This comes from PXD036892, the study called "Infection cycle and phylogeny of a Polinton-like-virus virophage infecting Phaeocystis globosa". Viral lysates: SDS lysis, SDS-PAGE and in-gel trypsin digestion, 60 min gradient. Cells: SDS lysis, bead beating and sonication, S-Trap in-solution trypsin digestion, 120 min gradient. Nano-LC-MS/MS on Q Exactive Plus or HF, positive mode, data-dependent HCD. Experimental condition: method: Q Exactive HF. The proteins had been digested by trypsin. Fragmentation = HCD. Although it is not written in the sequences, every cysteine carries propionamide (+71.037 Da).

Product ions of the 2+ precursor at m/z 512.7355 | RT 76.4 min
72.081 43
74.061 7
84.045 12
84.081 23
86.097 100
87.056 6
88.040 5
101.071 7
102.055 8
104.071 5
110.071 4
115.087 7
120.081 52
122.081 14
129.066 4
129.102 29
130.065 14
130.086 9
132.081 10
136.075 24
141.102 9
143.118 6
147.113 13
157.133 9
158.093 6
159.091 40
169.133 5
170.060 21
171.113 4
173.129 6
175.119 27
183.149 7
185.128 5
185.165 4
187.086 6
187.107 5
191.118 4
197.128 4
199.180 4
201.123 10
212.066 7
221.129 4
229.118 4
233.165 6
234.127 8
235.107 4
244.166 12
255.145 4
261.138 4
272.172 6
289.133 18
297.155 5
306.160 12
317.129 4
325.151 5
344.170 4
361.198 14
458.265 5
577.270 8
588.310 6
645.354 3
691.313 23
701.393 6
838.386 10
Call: WFNSEWR
Probability correct: 0.99
Calculated mass: 1023.4563 Da
Bonds covered: 5 of 6
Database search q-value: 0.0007
Measured neutral mass: 1023.456 Da
Residues whose order the peaks leave open: S4-E5
Peak assignments:
120.081 → imm F
159.091 → imm W
175.119 → y1
691.313 → y5
361.198 → y2
306.160 → a2
84.045 → imm E-H2O
838.386 → y6
102.055 → imm E
577.270 → y4
87.056 → imm N
158.093 → y1-NH3
344.170 → y2-NH3